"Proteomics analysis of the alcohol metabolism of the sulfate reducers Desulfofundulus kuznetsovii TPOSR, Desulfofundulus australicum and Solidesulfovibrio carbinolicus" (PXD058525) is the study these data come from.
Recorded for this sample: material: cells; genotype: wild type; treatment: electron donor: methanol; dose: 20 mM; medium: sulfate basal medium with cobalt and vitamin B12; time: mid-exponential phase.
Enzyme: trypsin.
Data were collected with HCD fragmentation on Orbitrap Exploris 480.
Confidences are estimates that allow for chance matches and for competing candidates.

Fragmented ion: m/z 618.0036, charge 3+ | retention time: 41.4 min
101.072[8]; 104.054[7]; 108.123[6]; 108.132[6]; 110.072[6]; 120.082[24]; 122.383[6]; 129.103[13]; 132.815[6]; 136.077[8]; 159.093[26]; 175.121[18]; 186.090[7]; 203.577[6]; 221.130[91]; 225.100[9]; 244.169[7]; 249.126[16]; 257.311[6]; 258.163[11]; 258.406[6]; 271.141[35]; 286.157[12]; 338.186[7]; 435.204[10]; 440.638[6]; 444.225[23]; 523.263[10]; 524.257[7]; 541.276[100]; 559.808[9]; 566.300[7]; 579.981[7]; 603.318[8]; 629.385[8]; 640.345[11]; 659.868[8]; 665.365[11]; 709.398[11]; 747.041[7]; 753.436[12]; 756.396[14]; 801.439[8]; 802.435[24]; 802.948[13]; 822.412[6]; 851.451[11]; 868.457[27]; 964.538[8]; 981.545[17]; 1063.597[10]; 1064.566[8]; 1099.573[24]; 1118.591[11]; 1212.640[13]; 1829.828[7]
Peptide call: TFWVISHLDIVPPGDR 99%
Modified residues: none | Elemental formula: C87H130N22O23 | Theoretical neutral mass: 1850.9679 Da | Bond coverage: 12 of 15 | Protein match: Diaminopimelate aminotransferase (C3Y92_12020, A0A4P6HRI5) | Position in protein: 87-102 | Precursor neutral mass: 1850.989 Da
Fragment annotation: immonium H = 110.072, immonium F = 120.082, immonium W = 159.093, y1 = 175.121, a2 = 221.130, SH internal = 225.100, b2 = 249.126, WV-CO internal = 258.163, y5²⁺ = 271.141, WV internal = 286.157, ISH internal = 338.186, b3 = 435.204, y4 = 444.225, y5-H2O = 523.263, y5-NH3 = 524.257, y5 = 541.276, y10²⁺ = 559.808, y11²⁺ = 603.318, y6 = 640.345, y12²⁺ = 659.868, y13²⁺ = 709.398, y7 = 753.436, y14²⁺ = 802.435, y8 = 868.457, y9 = 981.545, b9 = 1099.573, y10 = 1118.591, b10 = 1212.640